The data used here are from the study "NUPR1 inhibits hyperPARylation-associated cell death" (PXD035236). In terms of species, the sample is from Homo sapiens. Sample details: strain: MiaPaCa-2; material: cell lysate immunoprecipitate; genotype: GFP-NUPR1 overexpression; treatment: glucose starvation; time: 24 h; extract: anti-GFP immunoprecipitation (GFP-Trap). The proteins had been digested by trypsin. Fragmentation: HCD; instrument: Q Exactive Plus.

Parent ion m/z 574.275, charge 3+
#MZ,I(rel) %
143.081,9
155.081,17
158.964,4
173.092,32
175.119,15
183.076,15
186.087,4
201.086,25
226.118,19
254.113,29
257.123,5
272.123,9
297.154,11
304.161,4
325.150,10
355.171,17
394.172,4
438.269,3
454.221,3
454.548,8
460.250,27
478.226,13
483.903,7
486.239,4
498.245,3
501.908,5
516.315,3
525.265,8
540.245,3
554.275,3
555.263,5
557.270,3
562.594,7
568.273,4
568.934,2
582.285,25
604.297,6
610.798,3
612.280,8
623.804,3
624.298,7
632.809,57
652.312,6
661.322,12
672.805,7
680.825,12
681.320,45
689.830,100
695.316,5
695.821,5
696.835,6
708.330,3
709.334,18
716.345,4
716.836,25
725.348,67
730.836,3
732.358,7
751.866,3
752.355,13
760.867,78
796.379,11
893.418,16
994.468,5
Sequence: EAAANTNRPSPGGH(cam)ER [possible, 55%] or EAAANTNRPSPGGHE(cam)R [unlikely, 15%]
The fragments leave the site open.
Neutral mass: 1719.803 Da
Annotation, taking the likeliest candidate: 175.119 -> y1; 304.161 -> y2; 498.245 -> y3; 555.263 -> y4; 612.280 -> y5; 709.334 -> y6; 355.171 -> y6^2+; 893.418 -> y8; 525.265 -> y9^2+; 582.285 -> y10^2+; 632.809 -> y11^2+; 689.830 -> y12^2+; 725.348 -> y13^2+; 483.903 -> y13^3+; 760.867 -> y14^2+; 201.086 -> b2; 272.123 -> b3; 623.804 -> y11-H2O^2+; 624.298 -> y11-NH3^2+; 680.825 -> y12-H2O^2+; 681.320 -> y12-NH3^2+; 716.345 -> y13-H2O^2+; 716.836 -> y13-NH3^2+; 751.866 -> y14-H2O^2+; 752.355 -> y14-NH3^2+; 183.076 -> b2-H2O; 254.113 -> b3-H2O; 325.150 -> b4-H2O; 540.245 -> b6-H2O; 454.221 -> b9-H2O^2+; 994.468 -> b10-H2O; 173.092 -> a2; 568.273 -> p-H2O^3+; 143.081 -> int(AA); 155.081 -> int(PG); 186.087 -> int(AN); 257.123 -> int(AAN); 486.239 -> int(NTNR)